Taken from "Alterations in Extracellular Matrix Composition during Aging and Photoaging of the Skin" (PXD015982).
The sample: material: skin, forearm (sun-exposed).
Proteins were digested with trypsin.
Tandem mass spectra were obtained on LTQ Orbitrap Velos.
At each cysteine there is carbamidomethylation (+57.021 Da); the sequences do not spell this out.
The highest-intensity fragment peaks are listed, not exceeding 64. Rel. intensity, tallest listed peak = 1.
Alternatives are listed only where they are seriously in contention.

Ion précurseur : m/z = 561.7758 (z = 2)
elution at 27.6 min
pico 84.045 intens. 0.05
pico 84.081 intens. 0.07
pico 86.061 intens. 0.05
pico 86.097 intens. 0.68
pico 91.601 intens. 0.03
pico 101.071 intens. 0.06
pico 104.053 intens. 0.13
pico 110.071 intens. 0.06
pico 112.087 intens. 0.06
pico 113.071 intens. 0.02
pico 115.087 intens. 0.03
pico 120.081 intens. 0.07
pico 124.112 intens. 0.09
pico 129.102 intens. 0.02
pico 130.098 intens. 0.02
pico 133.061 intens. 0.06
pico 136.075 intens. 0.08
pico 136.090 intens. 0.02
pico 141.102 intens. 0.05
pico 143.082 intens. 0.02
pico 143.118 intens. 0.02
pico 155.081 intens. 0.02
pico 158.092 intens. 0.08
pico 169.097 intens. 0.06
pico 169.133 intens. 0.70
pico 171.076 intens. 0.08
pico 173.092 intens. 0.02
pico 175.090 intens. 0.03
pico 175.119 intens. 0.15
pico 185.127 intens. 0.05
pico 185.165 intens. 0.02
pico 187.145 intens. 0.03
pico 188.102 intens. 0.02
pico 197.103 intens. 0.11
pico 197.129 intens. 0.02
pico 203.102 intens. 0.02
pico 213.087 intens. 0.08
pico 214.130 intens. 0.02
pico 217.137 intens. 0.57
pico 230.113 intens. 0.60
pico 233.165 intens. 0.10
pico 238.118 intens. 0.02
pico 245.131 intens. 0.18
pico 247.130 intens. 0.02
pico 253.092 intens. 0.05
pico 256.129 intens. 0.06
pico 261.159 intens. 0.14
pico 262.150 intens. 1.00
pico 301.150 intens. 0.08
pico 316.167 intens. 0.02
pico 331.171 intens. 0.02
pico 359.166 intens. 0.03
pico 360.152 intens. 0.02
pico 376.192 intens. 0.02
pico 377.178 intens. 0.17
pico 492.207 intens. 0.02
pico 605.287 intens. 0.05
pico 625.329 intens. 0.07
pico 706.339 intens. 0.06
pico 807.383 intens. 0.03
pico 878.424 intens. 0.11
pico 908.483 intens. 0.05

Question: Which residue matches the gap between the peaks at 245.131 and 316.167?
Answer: The separation is 71.036, consistent with alanine (A) at residue mass 71.037.

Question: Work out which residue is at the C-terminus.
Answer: R, that is, arginine.

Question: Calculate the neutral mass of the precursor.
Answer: A neutral mass of 1121.537 Da follows from (m/z − 1.00728) × 2.

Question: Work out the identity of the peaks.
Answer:
86.10  imm. L/I
104.05  imm. M
112.09  imm. R-NH3
155.08  int. AT-H2O
158.09  y1-NH3
173.09  int. AT
175.12  y1
203.10  int. TT
217.14  a2
245.13  b2
262.15  y2
316.17  b3
359.17  y3-H2O
360.15  y3-NH3
377.18  y3
492.21  y4
605.29  y5
706.34  y6
807.38  y7
878.42  y8

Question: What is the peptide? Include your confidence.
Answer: IMATTIDN(deam)SR, probability 0.99

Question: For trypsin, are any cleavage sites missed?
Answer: There are none.